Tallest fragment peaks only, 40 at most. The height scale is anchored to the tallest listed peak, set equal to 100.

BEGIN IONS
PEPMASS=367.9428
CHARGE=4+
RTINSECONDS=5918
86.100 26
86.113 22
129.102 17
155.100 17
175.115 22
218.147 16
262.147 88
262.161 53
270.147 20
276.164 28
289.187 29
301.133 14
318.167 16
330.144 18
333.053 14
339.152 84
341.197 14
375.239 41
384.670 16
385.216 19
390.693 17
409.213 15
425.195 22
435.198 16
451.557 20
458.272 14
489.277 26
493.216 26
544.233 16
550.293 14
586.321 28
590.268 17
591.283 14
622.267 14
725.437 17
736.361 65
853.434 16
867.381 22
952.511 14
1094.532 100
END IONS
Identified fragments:
129.102  a1
175.115  y1
262.147  y2
375.239  y3
390.693  b6^2+
425.195  b7-18^2+
489.277  y4
867.381  b7
1094.532  b9
Match: [Carbamidomethyl]-VDKENHSINISR
Certainty: 0.40
Close rivals: VDKENH[Carbamidomethyl]SINISR (0.15); VDK[Carbamidomethyl]ENHSINISR (0.05)
The doubt is over which residue is modified.

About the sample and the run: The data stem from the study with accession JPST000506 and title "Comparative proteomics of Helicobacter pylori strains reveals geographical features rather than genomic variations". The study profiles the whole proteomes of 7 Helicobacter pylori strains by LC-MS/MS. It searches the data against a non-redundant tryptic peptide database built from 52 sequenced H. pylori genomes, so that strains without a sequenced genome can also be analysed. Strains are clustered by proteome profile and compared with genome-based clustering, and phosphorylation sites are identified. Conditions of this sample: organism: Helicobacter pylori. Proteins were cut into peptides with trypsin.